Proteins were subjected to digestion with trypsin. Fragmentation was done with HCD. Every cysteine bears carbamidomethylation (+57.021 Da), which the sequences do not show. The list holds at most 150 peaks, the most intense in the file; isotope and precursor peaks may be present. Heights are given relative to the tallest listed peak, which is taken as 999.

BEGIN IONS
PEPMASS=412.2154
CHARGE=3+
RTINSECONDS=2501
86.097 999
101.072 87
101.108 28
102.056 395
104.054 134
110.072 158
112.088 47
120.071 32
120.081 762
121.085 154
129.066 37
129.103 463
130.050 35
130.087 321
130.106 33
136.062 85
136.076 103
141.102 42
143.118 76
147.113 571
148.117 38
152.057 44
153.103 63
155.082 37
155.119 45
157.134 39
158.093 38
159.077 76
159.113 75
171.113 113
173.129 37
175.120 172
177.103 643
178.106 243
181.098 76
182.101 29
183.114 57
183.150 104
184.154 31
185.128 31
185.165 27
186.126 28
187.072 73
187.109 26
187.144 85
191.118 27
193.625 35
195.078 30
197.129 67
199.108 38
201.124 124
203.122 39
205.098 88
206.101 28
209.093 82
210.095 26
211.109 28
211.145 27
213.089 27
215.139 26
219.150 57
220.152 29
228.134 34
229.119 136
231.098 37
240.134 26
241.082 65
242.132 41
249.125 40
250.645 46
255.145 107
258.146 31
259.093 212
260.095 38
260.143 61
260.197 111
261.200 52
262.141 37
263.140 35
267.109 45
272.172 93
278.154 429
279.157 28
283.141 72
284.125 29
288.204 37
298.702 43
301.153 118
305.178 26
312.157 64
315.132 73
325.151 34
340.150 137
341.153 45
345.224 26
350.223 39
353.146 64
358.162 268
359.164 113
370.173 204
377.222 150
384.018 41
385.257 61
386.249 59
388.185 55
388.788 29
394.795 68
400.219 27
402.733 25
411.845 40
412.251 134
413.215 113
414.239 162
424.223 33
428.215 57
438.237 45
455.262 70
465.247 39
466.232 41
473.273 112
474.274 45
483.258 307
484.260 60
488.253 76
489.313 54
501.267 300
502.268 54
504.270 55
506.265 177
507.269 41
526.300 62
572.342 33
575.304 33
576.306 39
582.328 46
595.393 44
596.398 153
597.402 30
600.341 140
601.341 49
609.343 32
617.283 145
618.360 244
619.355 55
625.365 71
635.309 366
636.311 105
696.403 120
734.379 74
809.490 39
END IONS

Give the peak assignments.
mz,ion
147.113,y(1) +K
278.154,y(2) +M
377.222,y(3) +V
506.265,y(4) +E
635.309,y(5) +E
734.379,y(6) +V
186.126,b(2) +KG
301.153,b(3) +D
414.239,b(4) +L
501.267,b(5) +S
600.341,b(6) +V
129.103,y(1)-18
130.087,y(1)-17
260.143,y(2)-18
488.253,y(4)-18
283.141,b(3)-18
284.125,b(3)-17
199.108,b(4)-17^2+
483.258,b(5)-18
242.132,b(5)-18^2+
582.328,b(6)-18
101.108,a(1)
473.273,a(5)
572.342,a(6)
340.150,internal-VEE-18
358.162,internal-VEE
86.097,imm L/I
102.056,imm E
104.054,imm M
130.106,y(1)-18 13C
148.117,y(1) 13C
279.157,y(2) 13C
341.153,internal-VEE-18 13C
359.164,internal-VEE 13C
474.274,a(5) 13C
484.260,b(5)-18 13C
502.268,b(5) 13C
507.269,y(4) 13C
601.341,b(6) 13C
636.311,y(5) 13C

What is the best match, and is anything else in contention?
KGDLSVEEVMK
Confidence: confident

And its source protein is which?
Uncharacterized protein KIAA1143 (KIAA1143, Q96AT1), residues 64 to 74.

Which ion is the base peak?
m/z 86.097 corresponds to imm L/I, i.e. the immonium ion of leucine or isoleucine.

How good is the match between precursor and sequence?
We calculate m/z 412.2164, so the error is -2.5 ppm.